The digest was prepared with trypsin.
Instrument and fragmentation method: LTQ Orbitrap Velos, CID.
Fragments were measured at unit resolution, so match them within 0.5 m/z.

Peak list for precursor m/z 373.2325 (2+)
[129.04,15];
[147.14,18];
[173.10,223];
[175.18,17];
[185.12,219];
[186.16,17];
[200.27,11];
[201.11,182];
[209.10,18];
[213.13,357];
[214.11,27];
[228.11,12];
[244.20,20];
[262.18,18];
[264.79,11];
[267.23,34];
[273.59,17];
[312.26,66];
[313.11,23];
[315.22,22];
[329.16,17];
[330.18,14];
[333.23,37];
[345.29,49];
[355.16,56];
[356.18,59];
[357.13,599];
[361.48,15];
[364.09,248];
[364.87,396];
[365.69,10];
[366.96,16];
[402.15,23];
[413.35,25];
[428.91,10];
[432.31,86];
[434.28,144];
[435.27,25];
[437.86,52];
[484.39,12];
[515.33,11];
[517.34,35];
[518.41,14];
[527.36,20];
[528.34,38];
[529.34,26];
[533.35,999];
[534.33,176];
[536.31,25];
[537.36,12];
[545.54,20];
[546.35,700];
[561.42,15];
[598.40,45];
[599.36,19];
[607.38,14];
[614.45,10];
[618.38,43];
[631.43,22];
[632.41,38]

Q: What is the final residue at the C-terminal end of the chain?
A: That is arginine (R).

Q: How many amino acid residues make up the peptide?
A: The peptide is 7 residues long.

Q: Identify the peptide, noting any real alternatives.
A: IVVTASR, 99%

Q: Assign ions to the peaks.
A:
533.35	y5
213.13	b2
364.09	precursor-H2O(2+)
185.12	a2
534.33	y5 iso1
434.28	y4
312.26	b3
632.41	y6
333.23	y3
267.23	y5(2+)
413.35	b4
435.27	y4 iso1
315.22	y3-H2O
244.20	y2-H2O

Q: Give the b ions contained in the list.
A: b2, b3 and b4.

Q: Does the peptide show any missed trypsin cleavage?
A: None present.

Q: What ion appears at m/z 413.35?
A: At m/z 413.35: b4, corresponding to the first 4 residues (IVVT), charge 1+.